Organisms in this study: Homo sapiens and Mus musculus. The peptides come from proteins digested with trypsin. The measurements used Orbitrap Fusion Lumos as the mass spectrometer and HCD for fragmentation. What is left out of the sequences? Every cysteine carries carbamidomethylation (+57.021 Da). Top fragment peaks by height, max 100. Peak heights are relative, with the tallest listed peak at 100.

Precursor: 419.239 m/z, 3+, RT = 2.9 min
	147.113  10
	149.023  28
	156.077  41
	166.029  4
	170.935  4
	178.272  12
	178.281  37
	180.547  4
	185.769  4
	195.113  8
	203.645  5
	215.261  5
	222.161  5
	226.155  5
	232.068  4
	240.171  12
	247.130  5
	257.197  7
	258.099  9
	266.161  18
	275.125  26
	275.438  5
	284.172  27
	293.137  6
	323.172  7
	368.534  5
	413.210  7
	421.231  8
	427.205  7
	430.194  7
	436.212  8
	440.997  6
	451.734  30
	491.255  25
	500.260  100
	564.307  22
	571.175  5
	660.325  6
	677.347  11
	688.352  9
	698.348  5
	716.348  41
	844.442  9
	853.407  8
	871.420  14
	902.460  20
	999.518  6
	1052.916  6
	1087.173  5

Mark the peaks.
147.113 → y_1
226.155 → b_4++
240.171 → b_2-NH3
257.197 → b_2
266.161 → y_2-H2O
284.172 → y_2
323.172 → internal PPQ
421.231 → y_3
451.734 → y_7++
500.260 → y_8++
564.307 → y_9++
660.325 → y_5-NH3
677.347 → y_5
716.348 → internal PPQQQH
902.460 → y_7
999.518 → y_8

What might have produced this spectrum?
KKPPQQQHHK
Confidence: 99%

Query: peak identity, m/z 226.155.
Assignment for m/z 226.155: b_4++, i.e. the first 4 residues (KKPP), charge 2+.